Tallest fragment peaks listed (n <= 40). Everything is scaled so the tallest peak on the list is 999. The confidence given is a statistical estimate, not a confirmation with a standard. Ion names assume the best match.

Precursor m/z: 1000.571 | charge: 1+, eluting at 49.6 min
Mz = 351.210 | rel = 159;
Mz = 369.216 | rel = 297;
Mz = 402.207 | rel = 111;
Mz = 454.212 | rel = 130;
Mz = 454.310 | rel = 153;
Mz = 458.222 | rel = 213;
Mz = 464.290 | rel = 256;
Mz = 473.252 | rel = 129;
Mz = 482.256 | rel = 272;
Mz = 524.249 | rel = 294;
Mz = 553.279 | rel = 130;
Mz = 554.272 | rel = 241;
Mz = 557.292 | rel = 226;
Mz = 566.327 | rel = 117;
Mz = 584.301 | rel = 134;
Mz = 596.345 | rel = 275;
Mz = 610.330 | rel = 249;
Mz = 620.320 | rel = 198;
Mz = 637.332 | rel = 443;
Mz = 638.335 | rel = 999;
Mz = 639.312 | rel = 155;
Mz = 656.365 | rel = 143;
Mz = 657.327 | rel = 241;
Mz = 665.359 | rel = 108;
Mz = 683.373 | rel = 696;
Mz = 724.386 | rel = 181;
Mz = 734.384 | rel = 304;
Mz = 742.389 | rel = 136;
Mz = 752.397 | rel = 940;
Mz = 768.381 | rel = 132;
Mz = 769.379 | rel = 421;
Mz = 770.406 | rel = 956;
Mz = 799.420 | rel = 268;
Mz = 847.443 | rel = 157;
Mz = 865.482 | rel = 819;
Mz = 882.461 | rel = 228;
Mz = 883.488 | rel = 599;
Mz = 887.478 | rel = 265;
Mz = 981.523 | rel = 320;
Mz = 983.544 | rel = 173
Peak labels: 887.478: y9 | 369.216: b4 | 596.345: b6 +LN | 683.373: b7 +S | 770.406: b8 +S | 883.488: b9 +I | 464.290: b5-H2O | 665.359: b7-H2O | 752.397: b8-H2O | 865.482: b9-H2O | 983.544: p-NH3
ID: LPASLNSSIV
Confidence: 0.98
Modifications: none
Molecular formula: C44H77N11O15
Theoretical neutral mass: 999.5601 Da
Share of listed intensity explained: 44%
Cleavages seen: 6 of 9
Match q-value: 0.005
Protein: Sorbin and SH3 domain-containing protein 2 (SORBS2, O94875)
Residues: 15-24
Taxon: Homo sapiens
Precursor neutral mass: 999.564 Da
Order not fixed by the main ion series: P2-S4, L5-N6

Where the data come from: Sample organism: Homo sapiens. Sample conditions: material: pancreatic islets; clinical group: non-diabetic donor; treatment: none (untreated); extract: HLA class I-bound peptides (W6/32 immunoprecipitation). Measurement was carried out with no protease digestion. Acquisition was done on timsTOF SCP.